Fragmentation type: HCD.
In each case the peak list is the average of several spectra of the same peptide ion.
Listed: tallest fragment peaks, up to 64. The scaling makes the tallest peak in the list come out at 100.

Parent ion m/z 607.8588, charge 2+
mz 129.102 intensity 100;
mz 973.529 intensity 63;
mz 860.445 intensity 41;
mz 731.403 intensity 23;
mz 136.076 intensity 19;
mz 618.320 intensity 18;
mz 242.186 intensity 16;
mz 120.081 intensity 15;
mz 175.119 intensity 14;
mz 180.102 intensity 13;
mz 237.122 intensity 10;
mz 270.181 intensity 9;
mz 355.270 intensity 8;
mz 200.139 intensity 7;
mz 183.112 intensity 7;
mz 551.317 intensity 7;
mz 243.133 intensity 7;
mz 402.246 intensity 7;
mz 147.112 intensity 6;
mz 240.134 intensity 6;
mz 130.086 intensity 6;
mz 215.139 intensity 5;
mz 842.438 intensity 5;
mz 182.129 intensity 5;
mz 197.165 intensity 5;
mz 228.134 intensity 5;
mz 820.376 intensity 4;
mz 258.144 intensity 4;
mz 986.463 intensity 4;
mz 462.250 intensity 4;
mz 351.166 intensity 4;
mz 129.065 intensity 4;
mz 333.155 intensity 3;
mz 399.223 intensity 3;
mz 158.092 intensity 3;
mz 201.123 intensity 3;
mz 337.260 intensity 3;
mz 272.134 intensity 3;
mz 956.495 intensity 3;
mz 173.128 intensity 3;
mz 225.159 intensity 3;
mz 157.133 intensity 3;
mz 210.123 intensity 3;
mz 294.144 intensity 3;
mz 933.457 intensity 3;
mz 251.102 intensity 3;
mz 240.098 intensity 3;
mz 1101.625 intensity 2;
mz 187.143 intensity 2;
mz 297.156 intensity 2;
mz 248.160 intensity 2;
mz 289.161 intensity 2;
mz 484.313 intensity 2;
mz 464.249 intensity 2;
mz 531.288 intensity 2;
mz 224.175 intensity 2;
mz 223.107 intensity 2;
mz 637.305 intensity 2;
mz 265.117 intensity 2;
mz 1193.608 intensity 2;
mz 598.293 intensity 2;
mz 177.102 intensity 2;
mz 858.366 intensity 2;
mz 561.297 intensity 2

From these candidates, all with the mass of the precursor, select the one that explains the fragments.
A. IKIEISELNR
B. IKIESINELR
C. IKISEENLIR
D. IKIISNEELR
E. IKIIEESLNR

Option A. Ion matches (b and y): 13 for A, 11 for B, 8 for C, 8 for D and 10 for E.

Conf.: 99%
Labelled peaks:
158.092: y1-NH3
173.128: int IS-CO
175.119: y1
183.112: int IS-H2O
200.139: int LN-CO
201.123: int IS
215.139: int IE-CO
224.175: b2-H2O
225.159: b2-NH3
228.134: int LN
242.186: b2
243.133: int IE
272.134: y2-NH3
289.161: y2
337.260: b3-H2O
355.270: b3
402.246: y3
484.313: b4
531.288: y4
551.317: y9++
618.320: y5
731.403: y6
842.438: y7-H2O
860.445: y7
956.495: y8-NH3
973.529: y8
1101.625: y9